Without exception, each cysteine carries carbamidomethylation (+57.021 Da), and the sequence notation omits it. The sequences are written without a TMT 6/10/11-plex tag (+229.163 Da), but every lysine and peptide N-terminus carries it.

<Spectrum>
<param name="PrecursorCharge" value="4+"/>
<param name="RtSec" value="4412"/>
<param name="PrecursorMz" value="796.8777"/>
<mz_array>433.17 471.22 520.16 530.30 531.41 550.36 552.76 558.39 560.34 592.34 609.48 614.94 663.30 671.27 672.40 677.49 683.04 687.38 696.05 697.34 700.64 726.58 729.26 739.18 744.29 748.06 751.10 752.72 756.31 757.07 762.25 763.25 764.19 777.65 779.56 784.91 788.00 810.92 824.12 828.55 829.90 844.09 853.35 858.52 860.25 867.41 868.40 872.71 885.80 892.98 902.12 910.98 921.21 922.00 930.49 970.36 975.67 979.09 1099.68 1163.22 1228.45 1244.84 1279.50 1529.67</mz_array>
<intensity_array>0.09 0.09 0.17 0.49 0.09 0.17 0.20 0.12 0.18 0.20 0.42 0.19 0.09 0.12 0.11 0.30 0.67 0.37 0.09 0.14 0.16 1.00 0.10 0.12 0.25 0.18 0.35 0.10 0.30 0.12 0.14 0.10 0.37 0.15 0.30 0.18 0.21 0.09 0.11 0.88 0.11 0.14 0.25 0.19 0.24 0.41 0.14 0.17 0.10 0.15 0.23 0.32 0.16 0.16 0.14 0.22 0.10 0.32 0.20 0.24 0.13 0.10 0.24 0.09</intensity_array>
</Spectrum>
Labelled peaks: 433.17: y2, 530.30: y3, 697.34: y4, 860.25: y5, 609.48: y6++, 683.04: y7++, 726.58: y8++, 828.55: y10++, 892.98: y11++, 979.09: y13++, 696.05: y14+++, 739.18: y15+++, 471.22: b3, 558.39: b4, 687.38: b5, 744.29: b6, 970.36: b8, 1228.45: b10, 700.64: b12++, 1529.67: b13, 867.41: b15++, 910.98: b16++, 1163.22: b18++, 1244.84: b19++, 762.25: y5-H3PO4, 677.49: y8-H3PO4++, 751.10: y9-H3PO4++, 779.56: y10-H3PO4++, 756.31: b13-H2O++, 784.91: b14-H2O++, 858.52: b15-H2O++, 614.94: y12+++ or b10++, 663.30: b11-H2O++ or y14-H3PO4+++, 872.71: y12-H3PO4++ or y20-H3PO4+++, 531.41: y3 13C
Potential peptides:
  GPSSEGPEEEDGEGFSFKYS[Phospho]PGK (confidence 0.99)
Chemical formula: C129[13C]12H210N28[15N]3O50P
Bond coverage: 16 of 22
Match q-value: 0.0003
From protein: Matrix-remodeling-associated protein 7 (MXRA7, P84157)
Position in protein: 125-147
Taxon: Homo sapiens
Residues the ladder does not order: G1-S3, P7-E8, D11-G12, G14-F15, G22-K23

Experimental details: Source organism: Homo sapiens. Enzymatic digestion was performed using trypsin. Spectra from Orbitrap Fusion Lumos, fragmentation method CID. Low-resolution MS/MS; allow 0.5 m/z on fragment masses.